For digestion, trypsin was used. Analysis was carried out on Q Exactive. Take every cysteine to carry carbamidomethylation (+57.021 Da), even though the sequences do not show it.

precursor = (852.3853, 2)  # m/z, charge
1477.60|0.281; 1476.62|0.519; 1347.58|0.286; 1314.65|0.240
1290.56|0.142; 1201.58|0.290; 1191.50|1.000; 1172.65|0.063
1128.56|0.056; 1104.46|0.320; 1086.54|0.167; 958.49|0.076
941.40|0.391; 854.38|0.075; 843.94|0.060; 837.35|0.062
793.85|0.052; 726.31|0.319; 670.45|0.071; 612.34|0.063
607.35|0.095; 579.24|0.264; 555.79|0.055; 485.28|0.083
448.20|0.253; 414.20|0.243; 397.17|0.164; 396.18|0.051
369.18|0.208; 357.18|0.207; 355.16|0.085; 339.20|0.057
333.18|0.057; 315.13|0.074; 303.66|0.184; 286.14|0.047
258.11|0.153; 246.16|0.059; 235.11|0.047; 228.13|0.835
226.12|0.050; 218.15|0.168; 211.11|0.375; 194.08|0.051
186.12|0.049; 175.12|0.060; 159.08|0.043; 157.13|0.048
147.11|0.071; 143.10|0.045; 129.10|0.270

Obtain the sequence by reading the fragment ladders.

The precursor appears at m/z 852.3853 with charge 2+; its neutral mass is 1702.756 Da.

The y ladder begins at 19.018 (water plus a proton) and is read from the C-terminus:
y1 147.11: +128.09 = K
y2 218.15: +71.04 = A
y3 333.18: +115.03 = D
y4 448.20: +115.02 = D
y5 579.24: +131.04 = M
y6 726.31: +147.07 = F
y7 854.38: +128.07 = Q
y8 941.40: +87.02 = S
y9 1104.46: +163.06 = Y
y10 1191.50: +87.04 = S
y11 1290.56: +99.06 = V
y12 1347.58: +57.02 = G
y13 1476.62: +129.04 = E
Spacing between the final y ion and MH+: 227.14 = a mass that would fit A + R, or L/I + N, or Q + V

We read the b series from the N-terminus, starting from a proton (1.007):
b2 228.13: +227.12 = a mass that would fit A + R, or L/I + N, or Q + V
b3 357.18: +129.05 = E
b4 414.20: +57.02 = G

Putting the steps together: (227.12 Da)EGVSYSQFMDDAK. This is not a full sequence.

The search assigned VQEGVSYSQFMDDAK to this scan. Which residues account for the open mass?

VQ weighs 227.127, for the gap of 227.12.
Whole peptide: calculated 1702.751 Da, measured 1702.756.

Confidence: 0.99
Labelled peaks: 129.10 y1-H2O | 147.11 y1 | 211.11 b2-NH3 | 218.15 y2 | 228.13 b2 | 258.11 internal QE | 286.14 internal EGV | 315.13 internal QEG | 333.18 y3 | 357.18 b3 | 396.18 b4-H2O | 397.17 b4-NH3 | 414.20 b4 | 448.20 y4 | 579.24 y5 | 726.31 y6 | 793.85 y14-H2O(2+) | 837.35 y7-NH3 | 854.38 y7 | 941.40 y8 | 1104.46 y9 | 1191.50 y10 | 1290.56 y11 | 1347.58 y12 | 1476.62 y13